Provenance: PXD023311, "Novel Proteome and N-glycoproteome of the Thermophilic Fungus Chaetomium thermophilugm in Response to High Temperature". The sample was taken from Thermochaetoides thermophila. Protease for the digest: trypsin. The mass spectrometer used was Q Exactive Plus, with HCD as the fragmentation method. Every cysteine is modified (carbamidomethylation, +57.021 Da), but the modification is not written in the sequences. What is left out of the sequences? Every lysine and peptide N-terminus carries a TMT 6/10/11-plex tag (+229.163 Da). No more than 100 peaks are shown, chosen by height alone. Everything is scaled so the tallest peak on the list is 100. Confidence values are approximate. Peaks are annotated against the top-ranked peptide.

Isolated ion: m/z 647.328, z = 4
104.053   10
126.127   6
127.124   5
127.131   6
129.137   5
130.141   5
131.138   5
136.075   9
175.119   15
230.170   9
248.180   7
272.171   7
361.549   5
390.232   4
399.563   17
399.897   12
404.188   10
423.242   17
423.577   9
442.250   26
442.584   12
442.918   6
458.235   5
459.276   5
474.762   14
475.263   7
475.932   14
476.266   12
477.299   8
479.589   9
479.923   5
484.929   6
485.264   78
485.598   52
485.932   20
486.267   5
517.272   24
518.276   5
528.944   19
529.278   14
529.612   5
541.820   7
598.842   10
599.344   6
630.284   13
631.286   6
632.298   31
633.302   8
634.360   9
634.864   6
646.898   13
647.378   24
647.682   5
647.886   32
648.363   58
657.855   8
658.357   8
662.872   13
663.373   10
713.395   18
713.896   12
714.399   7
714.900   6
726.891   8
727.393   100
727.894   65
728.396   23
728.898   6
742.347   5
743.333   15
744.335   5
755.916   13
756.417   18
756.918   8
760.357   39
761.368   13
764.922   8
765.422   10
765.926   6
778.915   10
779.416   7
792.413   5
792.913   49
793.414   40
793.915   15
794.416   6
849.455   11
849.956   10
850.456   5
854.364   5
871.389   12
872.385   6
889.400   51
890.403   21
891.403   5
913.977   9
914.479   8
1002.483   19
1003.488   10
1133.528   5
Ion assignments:
ion	m/z
y1 +R	175.12
y3 +ND	404.19
y4 +L	517.27
y5 +D	632.30
y6 +Q	760.36
y7 +E	889.40
y8 +L	1002.48
y9 +M	1133.53
b3 +AAS	459.28
b5 2+ +HK	477.30
b6 2+ +E	541.82
b6 3+	361.55
b7 2+ +N	598.84
b7 3+	399.56
b8 2+ +A	634.36
b8 3+	423.24
b9 2+ +G	662.87
b9 3+	442.25
b10 2+ +E	727.39
b10 3+	485.26
b11 2+ +M	792.91
b11 3+	528.94
b12 2+ +L	849.46
b13 2+ +E	913.98
y6-H2O	742.35
y6-NH3	743.33
y7-H2O	871.39
Imm-M	104.05
intact tag	230.17
tag reporter	126.13
tag reporter	127.12
tag reporter	127.13
tag reporter	129.14
tag reporter	130.14
tag reporter	131.14
b7 3+ iso1	399.90
b8 3+ iso1	423.58
b9 3+ iso1	442.58
b9 3+ iso2	442.92
b10 3+ iso1	485.60
b10 3+ iso2	485.93
b10 3+ iso3	486.27
y4 iso1	518.28
b11 3+ iso1	529.28
b11 3+ iso2	529.61
b7 2+ iso1	599.34
y5 iso1	633.30
b8 2+ iso1	634.86
b9 2+ iso1	663.37
b10 2+ iso1	727.89
b10 2+ iso2	728.40
b10 2+ iso3	728.90
y6-NH3 iso1	744.34
b11 2+ iso1	793.41
b11 2+ iso2	793.92
b11 2+ iso3	794.42
b12 2+ iso1	849.96
b12 2+ iso2	850.46
y7-H2O iso1	872.39
y7 iso1	890.40
y7 iso2	891.40
b13 2+ iso1	914.48
y8 iso1	1003.49
Assignment: AASHKENAGEMLEQDLNDR (confident)
Chemical formula: C101[13C]8H178N30[15N]2O38S | Share of listed intensity explained: 72% | Backbone bonds with an ion: 14 of 18 | Protein match: Vesicular-fusion protein sec17-like protein (CTHT_0008760, G0S051) | Location: 115-133 | Measured neutral mass: 2585.283 Da